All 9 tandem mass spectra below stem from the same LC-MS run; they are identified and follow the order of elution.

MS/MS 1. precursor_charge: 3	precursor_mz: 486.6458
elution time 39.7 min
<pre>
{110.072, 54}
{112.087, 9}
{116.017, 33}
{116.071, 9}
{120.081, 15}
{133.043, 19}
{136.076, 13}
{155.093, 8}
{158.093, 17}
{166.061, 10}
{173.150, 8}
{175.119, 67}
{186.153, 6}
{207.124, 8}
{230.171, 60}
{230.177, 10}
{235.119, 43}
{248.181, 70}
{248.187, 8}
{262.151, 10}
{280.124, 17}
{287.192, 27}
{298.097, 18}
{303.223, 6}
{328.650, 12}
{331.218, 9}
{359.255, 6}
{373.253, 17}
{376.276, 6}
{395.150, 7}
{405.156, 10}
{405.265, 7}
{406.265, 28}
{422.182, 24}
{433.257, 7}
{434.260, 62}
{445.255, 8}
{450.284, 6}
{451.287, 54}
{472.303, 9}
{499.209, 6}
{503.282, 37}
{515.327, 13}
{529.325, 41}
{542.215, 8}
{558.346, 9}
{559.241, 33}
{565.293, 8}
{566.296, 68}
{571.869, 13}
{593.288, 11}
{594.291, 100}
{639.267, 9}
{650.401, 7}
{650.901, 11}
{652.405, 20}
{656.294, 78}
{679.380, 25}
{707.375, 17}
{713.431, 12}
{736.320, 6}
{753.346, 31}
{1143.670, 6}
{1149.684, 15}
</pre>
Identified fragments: 175.119: y1 +R, 515.327: y4 +NLL, 713.431: y6 +PT, 331.218: b1 +(tmt)-T, 373.253: b3(2+) +GK(tmt), 472.303: b5(2+) +PT, 529.325: b6(2+) +N, 158.093: y1-NH3, 303.223: a1, 112.087: imm R-NH3, 230.171: intact tag
Leading candidate: (tmt)-TGK(tmt)PTNLLR (prob. 90%)
Matched intensity: 19%
Cleavages seen: 5 of 8
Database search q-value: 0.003
Protein match: A-kinase anchor protein 9 (AKAP9, Q99996)
Further peaks fit a co-eluting peptide: (tmt)-GFC(cam)LPPHC(cam)SR, 3+, precursor 487.24. Ions: 262.151: y2, 422.182: y3, 434.260: b2, 559.241: y4, 594.291: b3, 656.294: y5, 707.375: b4, 753.346: y6

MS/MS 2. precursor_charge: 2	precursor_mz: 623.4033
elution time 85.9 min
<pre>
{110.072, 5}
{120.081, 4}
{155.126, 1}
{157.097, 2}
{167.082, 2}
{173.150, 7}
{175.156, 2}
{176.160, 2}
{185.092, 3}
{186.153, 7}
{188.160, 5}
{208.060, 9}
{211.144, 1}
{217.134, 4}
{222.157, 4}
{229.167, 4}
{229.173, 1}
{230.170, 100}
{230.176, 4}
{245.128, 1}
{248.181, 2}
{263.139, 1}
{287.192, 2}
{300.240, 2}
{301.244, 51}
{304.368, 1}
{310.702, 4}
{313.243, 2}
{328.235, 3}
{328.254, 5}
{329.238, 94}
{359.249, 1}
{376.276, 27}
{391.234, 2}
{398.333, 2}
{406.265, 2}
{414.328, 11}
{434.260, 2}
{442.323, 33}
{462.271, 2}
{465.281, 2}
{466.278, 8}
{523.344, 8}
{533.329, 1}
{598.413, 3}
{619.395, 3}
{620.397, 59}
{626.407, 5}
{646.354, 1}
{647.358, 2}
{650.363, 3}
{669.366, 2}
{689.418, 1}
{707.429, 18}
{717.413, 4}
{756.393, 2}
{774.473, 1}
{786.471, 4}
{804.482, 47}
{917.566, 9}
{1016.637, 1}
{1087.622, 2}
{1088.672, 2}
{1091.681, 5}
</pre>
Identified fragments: 376.276: y1 +K(tmt), 523.344: y2 +F, 620.397: y3 +P, 707.429: y4 +S, 804.482: y5 +P, 917.566: y6 +I, 329.238: b1 +(tmt)-V, 442.323: b2 +I, 626.407: b4 +PS, 359.249: y1-NH3, 689.418: y4-H2O, 786.471: y5-H2O, 301.244: a1, 414.328: a2, 598.413: a4, 157.097: int. PS-CO, 167.082: int. PS-H2O, 185.092: int. PS, 211.144: int. IP, 217.134: int. PF-CO, 245.128: int. PF, 120.081: imm F, 230.170: intact tag
Leading candidate: (tmt)-VIPSPFK(tmt) (prob. 99%)
Matched intensity: 80%
Cleavages seen: 6 of 6
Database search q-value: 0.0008
Protein match: Serine hydroxymethyltransferase, mitochondrial (SHMT2, P34897)

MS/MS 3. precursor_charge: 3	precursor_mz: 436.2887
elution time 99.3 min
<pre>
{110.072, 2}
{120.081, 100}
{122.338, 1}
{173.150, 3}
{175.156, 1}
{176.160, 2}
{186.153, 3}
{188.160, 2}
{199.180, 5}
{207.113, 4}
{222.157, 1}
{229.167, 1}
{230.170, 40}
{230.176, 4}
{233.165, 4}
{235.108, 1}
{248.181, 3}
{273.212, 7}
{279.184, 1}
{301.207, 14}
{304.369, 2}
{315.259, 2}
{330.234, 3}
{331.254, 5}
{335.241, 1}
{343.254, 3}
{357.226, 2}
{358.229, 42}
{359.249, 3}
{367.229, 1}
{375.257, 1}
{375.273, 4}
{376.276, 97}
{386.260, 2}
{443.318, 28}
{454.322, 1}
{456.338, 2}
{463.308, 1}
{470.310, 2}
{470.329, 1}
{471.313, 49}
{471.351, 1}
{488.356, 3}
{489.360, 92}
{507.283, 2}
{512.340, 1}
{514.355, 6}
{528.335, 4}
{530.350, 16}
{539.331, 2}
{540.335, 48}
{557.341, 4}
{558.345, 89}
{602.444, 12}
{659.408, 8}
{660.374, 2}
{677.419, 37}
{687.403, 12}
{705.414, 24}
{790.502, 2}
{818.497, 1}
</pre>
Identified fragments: 376.276: y1 +K(tmt), 489.360: y2 +I, 602.444: y3 +I, 375.257: y4(2+) +F, 301.207: b1 +(tmt)-A, 358.229: b2 +G, 471.313: b3 +I, 558.345: b4 +S, 705.414: b5 +F, 818.497: b6 +I, 359.249: y1-NH3, 471.351: y2-H2O, 540.335: b4-H2O, 687.403: b5-H2O, 273.212: a1, 330.234: a2, 443.318: a3, 530.350: a4, 677.419: a5, 790.502: a6, 207.113: int. SF-CO, 235.108: int. SF, 120.081: imm F, 230.170: intact tag
Leading candidate: (tmt)-AGISFIIK(tmt) (prob. 99%)
Matched intensity: 88%
Cleavages seen: 7 of 7
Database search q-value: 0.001
Protein match: General transcription factor II-I (GTF2I, P78347)

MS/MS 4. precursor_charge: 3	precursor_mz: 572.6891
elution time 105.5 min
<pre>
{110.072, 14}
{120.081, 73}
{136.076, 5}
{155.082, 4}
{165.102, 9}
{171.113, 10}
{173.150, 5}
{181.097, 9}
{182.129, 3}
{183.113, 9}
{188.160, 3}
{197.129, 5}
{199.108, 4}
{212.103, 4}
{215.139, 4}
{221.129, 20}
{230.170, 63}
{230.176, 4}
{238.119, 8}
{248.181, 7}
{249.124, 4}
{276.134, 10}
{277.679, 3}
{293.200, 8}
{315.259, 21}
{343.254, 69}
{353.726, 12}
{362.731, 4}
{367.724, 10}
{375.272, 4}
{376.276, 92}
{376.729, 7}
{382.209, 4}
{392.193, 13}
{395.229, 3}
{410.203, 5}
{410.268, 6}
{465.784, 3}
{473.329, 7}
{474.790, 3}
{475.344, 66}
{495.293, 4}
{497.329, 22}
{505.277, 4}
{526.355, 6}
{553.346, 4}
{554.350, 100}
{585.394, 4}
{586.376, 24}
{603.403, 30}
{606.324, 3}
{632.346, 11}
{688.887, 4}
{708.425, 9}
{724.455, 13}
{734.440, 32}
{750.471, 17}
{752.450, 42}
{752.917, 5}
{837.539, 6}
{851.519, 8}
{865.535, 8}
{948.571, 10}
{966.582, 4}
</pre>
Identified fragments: 376.276: y1 +K(tmt), 475.344: y2 +V, 603.403: y3 +Q, 750.471: y4 +F, 851.519: y5 +T, 343.254: b1 +(tmt)-L, 497.329: b3 +PG, 554.350: b4 +G, 752.450: b6 +PT, 865.535: b7 +L, 966.582: b8 +T, 585.394: y3-H2O, 586.376: y3-NH3, 734.440: b6-H2O, 948.571: b8-H2O, 315.259: a1, 526.355: a4, 724.455: a6, 837.539: a7, 155.082: int. PG, 171.113: int. PT-CO, 181.097: int. PT-H2O, 197.129: int. TL-H2O, 199.108: int. PT, 212.103: int. PGG, 215.139: int. TL, 221.129: int. TF-CO, 249.124: int. TF, 276.134: int. FQ, 410.203: int. PGGPT, 120.081: imm F, 230.170: intact tag
Leading candidate: (tmt)-LPGGPTLTFQVK(tmt) (prob. 99%)
Matched intensity: 80%
Cleavages seen: 9 of 11
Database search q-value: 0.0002
Protein match: Suppressor of SWI4 1 homolog (PPAN, Q9NQ55)

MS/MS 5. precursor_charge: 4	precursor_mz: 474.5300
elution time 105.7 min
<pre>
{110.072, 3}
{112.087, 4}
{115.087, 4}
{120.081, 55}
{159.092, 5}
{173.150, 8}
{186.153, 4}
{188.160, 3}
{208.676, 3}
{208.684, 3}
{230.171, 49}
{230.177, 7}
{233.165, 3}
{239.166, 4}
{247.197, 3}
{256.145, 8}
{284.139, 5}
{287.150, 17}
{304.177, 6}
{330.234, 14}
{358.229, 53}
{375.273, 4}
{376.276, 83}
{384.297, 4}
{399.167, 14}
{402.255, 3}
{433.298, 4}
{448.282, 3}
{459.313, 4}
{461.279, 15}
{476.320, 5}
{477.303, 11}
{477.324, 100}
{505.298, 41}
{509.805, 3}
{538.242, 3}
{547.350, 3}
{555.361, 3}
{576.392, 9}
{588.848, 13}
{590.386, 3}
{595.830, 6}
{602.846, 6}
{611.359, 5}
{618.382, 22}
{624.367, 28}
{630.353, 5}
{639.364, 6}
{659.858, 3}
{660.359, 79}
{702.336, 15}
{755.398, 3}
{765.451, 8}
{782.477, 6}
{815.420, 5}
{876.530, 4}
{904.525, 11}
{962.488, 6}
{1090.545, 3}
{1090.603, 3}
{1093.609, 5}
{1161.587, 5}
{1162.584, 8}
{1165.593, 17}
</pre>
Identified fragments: 376.276: y1 +K(tmt), 477.324: y2 +T, 239.166: y2(2+), 576.392: y3 +V, 639.364: y8(2+), 358.229: b1 +(tmt)-Q, 505.298: b2 +F, 618.382: b3 +L, 765.451: b4 +F, 461.279: b5(2+) +R, 509.805: b6(2+) +P, 602.846: b7(2+) +W, 660.359: b8(2+) +D, 459.313: y2-H2O, 630.353: y8-H2O(2+), 904.525: b5-NH3, 330.234: a1, 477.303: a2, 590.386: a3, 256.145: int. PW-CO, 284.139: int. PW, 304.177: int. FR, 399.167: int. PWD, 112.087: imm R-NH3, 120.081: imm F, 159.092: imm W, 230.171: intact tag
Leading candidate: (tmt)-QFLFRPWDVTK(tmt) (prob. 99%)
Matched intensity: 73%
Cleavages seen: 10 of 10
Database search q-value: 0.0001
Protein match: Ubiquitin-like modifier-activating enzyme 1 (UBA1, P22314)

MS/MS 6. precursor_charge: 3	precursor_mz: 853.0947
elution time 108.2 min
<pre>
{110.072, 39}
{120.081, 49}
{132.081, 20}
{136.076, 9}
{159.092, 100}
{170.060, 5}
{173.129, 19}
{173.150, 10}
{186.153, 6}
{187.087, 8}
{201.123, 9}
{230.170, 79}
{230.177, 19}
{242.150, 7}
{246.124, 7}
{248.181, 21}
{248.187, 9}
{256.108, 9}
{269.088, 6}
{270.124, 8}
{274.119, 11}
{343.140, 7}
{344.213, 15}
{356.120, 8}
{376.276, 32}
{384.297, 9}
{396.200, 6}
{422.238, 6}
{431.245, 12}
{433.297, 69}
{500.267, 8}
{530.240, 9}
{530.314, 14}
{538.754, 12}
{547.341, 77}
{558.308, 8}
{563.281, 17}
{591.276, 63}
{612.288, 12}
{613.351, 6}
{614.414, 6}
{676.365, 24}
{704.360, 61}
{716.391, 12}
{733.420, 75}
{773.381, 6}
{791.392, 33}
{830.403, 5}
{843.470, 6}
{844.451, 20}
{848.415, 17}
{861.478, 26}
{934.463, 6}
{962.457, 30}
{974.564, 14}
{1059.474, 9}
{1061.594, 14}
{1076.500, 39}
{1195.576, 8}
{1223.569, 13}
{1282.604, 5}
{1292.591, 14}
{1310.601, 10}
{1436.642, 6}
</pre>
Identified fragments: 376.276: y1 +K(tmt), 433.297: y2 +G, 547.341: y3 +N, 733.420: y4 +W, 861.478: y5 +Q, 974.564: y6 +L, 1061.594: y7 +S, 344.213: b1 +(tmt)-N, 431.245: b2 +S, 591.276: b3 +C(cam), 704.360: b4 +I, 791.392: b5 +S, 848.415: b6 +G, 962.457: b7 +N, 1076.500: b8 +N, 1223.569: b9 +F, 1310.601: b10 +S, 530.314: y3-NH3, 716.391: y4-NH3, 844.451: y5-NH3, 773.381: b5-H2O, 830.403: b6-H2O, 1059.474: b8-NH3, 1292.591: b10-H2O, 563.281: a3, 676.365: a4, 934.463: a7, 1195.576: a9, 1282.604: a10, 173.129: int. IS-CO, 201.123: int. IS, 242.150: int. LQ, 246.124: int. SW-CO, 256.108: int. SW-H2O, 274.119: int. SW, 120.081: imm F, 159.092: imm W, 230.170: intact tag
Leading candidate: (tmt)-NSC(cam)ISGNNFSWSLQWNGK(tmt) (prob. 99%)
Matched intensity: 79%
Cleavages seen: 17 of 17
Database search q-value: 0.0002
Protein match: Tripartite motif-containing protein 16 (TRIM16, O95361)

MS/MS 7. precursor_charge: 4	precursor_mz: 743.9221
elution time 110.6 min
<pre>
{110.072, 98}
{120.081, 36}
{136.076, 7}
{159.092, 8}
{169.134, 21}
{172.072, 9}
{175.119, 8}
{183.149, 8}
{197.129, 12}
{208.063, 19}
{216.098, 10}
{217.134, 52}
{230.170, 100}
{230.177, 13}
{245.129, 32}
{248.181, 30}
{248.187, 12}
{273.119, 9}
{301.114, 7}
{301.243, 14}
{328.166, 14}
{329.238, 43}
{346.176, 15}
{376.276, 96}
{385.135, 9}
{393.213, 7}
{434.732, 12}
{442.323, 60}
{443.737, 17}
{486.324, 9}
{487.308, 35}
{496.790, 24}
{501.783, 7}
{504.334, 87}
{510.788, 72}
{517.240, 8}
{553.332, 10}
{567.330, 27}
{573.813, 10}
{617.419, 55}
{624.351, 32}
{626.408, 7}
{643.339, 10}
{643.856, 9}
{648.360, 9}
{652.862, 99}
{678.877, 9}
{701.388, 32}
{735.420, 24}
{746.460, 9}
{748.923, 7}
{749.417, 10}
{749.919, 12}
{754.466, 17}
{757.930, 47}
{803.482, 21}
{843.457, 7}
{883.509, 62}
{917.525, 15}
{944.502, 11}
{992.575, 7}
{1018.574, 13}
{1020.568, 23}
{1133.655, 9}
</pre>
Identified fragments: 376.276: y1 +K(tmt), 504.334: y2 +Q, 617.419: y3 +I, 746.460: y4 +E, 803.482: y5 +G, 917.525: y6 +N, 1018.574: y7 +T, 329.238: b1 +(tmt)-V, 442.323: b2 +I, 626.408: b4 +PS, 754.466: b5 +Q, 883.509: b6 +E, 1020.568: b7 +H, 510.788: b7(2+), 1133.655: b8 +L, 567.330: b8(2+), 624.351: b9(2+) +N, 652.862: b10(2+) +G, 701.388: b11(2+) +P, 757.930: b12(2+) +L, 486.324: y2-H2O, 487.308: y2-NH3, 501.783: b7-H2O(2+), 643.856: b10-H2O(2+), 748.923: b12-H2O(2+), 749.417: b12-NH3(2+), 301.243: a1, 992.575: a7, 169.134: int. PV-CO, 172.072: int. NG, 197.129: int. PV, 216.098: int. SQ, 217.134: int. PF-CO, 245.129: int. PF, 273.119: int. TNG, 301.114: int. NGE, 328.166: int. PFT-H2O, 346.176: int. PFT, 517.240: int. PFTNG, 110.072: imm H, 120.081: imm F, 230.170: intact tag, 749.919: b12-NH3(2+)+i
Leading candidate: (tmt)-VIPSQEHLNGPLPVPFTNGEIQK(tmt) (prob. 99%)
Matched intensity: 84%
Cleavages seen: 18 of 22
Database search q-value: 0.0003
Protein match: Na(+)/H(+) exchange regulatory cofactor NHE-RF1 (NHERF1, O14745)

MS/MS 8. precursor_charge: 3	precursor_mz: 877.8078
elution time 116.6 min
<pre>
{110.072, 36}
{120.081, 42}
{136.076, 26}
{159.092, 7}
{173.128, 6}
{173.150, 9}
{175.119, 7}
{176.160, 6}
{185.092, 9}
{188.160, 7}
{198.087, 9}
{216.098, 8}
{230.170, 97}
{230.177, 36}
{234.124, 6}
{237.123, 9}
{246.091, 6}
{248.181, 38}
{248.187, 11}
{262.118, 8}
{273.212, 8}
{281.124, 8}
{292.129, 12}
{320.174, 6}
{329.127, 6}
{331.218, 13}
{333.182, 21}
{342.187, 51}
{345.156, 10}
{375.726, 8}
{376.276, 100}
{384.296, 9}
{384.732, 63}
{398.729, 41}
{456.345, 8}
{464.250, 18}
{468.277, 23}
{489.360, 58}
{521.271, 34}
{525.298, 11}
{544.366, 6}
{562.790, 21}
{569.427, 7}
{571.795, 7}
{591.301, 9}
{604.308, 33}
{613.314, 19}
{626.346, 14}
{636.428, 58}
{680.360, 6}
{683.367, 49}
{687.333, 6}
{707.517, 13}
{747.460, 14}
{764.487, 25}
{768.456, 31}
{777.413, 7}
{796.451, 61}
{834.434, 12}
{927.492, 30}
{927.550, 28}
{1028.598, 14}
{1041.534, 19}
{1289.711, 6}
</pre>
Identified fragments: 376.276: y1 +K(tmt), 489.360: y2 +L, 636.428: y3 +F, 764.487: y4 +Q, 927.550: y5 +Y, 1028.598: y6 +T, 1289.711: y8 +NF, 331.218: b1 +(tmt)-T, 468.277: b2 +H, 525.298: b3 +G, 626.346: b4 +T, 683.367: b5 +G, 342.187: b5(2+), 796.451: b6 +I, 398.729: b6(2+), 927.492: b7 +M, 464.250: b7(2+), 1041.534: b8 +N, 521.271: b8(2+), 571.795: b9(2+) +T, 747.460: y4-NH3, 333.182: b5-H2O(2+), 562.790: b9-H2O(2+), 613.314: b10-H2O(2+), 768.456: a6, 198.087: int. NT-H2O, 216.098: int. NT, 234.124: int. NF-CO, 246.091: int. MN, 262.118: int. NF, 292.129: int. YQ, 110.072: imm H, 120.081: imm F, 136.076: imm Y, 230.170: intact tag
Leading candidate: (tmt)-THGTGIMNTTVNFTYQFLK(tmt) (prob. 99%)
Matched intensity: 73%
Cleavages seen: 16 of 18
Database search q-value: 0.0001
Protein match: WASH complex subunit 4 (WASHC4, Q2M389)

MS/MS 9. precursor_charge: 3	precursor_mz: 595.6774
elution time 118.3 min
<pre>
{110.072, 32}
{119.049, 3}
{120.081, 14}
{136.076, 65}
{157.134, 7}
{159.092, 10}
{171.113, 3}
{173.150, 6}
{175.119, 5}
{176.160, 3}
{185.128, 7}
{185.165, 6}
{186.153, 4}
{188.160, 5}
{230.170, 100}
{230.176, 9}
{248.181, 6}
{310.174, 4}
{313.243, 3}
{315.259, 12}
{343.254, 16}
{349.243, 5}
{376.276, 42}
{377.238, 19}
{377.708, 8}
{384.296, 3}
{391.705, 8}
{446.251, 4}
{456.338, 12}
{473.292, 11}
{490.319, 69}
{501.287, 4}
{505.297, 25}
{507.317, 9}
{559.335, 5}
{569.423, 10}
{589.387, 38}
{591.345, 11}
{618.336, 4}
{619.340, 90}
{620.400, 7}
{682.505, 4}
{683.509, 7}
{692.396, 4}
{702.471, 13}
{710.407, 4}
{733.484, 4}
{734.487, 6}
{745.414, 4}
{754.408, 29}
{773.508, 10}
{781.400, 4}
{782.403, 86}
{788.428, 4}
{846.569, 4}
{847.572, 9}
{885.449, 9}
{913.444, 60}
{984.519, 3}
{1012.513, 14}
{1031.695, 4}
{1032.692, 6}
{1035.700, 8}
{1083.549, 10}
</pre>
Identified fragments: 376.276: y1 +K(tmt), 490.319: y2 +N, 589.387: y3 +V, 702.471: y4 +L, 773.508: y5 +A, 377.238: b1 +(tmt)-F, 505.297: b2 +Q, 619.340: b3 +N, 782.403: b4 +Y, 913.444: b5 +M, 1012.513: b6 +V, 1083.549: b7 +A, 473.292: y2-NH3, 349.243: a1, 591.345: a3, 754.408: a4, 885.449: a5, 984.519: a6, 157.134: int. AL-CO, 171.113: int. VA, 185.128: int. AL, 120.081: imm F, 136.076: imm Y, 230.170: intact tag
Leading candidate: (tmt)-FQNYMVALVNK(tmt) (prob. 99%)
Matched intensity: 73%
Cleavages seen: 10 of 10
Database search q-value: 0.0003
Protein match: Autophagy-related protein 9A (ATG9A, Q7Z3C6)

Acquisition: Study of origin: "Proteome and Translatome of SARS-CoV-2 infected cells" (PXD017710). Sample from Homo sapiens. Human cells were infected with SARS-CoV-2 and their proteome and translatome were profiled at 2, 6, 10 and 24 hours after infection. Samples were multiplexed with TMT labelling, with a bridge channel of control sample, and the pooled multiplex was fractionated by high-pH reversed-phase chromatography. Recorded for this sample: run type: fraction series; material: cells; fraction: 8. The enzyme used for digestion was trypsin. How were the spectra acquired? On Q Exactive HF, using HCD.